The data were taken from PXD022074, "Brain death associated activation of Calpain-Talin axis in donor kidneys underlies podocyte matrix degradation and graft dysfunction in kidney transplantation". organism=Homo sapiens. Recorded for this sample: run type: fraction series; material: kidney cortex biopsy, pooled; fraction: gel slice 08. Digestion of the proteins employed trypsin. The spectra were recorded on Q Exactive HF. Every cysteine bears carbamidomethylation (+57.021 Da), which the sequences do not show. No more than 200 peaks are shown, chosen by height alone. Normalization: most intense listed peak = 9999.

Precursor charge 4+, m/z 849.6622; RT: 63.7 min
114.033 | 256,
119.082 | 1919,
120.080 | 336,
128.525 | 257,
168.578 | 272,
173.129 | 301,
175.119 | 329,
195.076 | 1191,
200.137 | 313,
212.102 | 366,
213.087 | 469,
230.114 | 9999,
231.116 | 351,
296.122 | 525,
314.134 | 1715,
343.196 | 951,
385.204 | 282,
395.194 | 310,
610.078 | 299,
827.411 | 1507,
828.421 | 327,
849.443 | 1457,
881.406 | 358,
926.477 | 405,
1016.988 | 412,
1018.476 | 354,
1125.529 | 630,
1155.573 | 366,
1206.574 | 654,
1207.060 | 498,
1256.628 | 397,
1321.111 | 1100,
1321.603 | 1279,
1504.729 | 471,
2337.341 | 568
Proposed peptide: TQIPDTVTQYSELYHDFTTTQVGMHDIVR, 90%
PTMs: none
Precursor error: +1.7 ppm
Explained intensity: 71%
Cleavages seen: 11 of 28
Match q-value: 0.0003
From protein: Amino acid transporter heavy chain SLC3A1 (SLC3A1, Q07837)
Residues: 334-362
Precursor neutral mass: 3394.620 Da
Ions assigned:
- 230.114: b(2)
- 314.134: int PDT
- 827.411: y(7)
- 1321.603: y(22)++ M+1
- 1321.111: y(22)++
- 343.196: b(3)
- 1206.574: y(20)++
- 296.122: int PDT-H2O
- 1504.729: y(13)
- 213.087: b(2)-NH3
- 1016.988: y(17)++
- 926.477: y(8)
- 1256.628: y(11)
- 212.102: b(2)-H2O
- 1155.573: y(10)
- 1018.476: y(26)+++
- 231.116: b(2) M+1
- 120.080: Imm-F
- 175.119: y(1)
- 828.421: y(7) M+1